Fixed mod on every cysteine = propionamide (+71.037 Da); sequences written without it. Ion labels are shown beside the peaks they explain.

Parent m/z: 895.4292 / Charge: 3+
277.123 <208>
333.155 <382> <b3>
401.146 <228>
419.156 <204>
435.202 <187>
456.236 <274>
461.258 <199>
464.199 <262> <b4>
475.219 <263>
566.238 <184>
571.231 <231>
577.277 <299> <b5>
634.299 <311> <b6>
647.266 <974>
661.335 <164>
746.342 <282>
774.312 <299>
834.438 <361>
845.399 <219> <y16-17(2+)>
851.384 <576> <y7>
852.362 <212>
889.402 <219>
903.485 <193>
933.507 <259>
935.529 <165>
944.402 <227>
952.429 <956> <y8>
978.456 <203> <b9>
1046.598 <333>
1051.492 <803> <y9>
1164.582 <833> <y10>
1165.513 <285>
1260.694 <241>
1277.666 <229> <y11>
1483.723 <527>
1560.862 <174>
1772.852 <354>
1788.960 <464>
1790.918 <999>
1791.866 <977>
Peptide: NFAMIGLGCGEGGEIIVTDMDTIEK
Conf.: 0.90
PTMs: only the fixed ones
Elemental formula: C114H186N28O40S3
Calculated mass: 2683.2543 Da
Precursor error: +4.3 ppm
Cleavages seen: 10 of 24
Protein's organism: Homo sapiens
Order not shown by the fragments: N1-A3, L7-C9, G10-E14, D19-K25

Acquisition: Sampled organism(s): Homo sapiens. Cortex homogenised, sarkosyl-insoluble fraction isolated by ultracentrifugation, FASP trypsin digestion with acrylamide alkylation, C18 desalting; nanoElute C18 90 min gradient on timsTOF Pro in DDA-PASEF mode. Peptides were generated by digestion with trypsin. Data were collected on timsTOF Pro.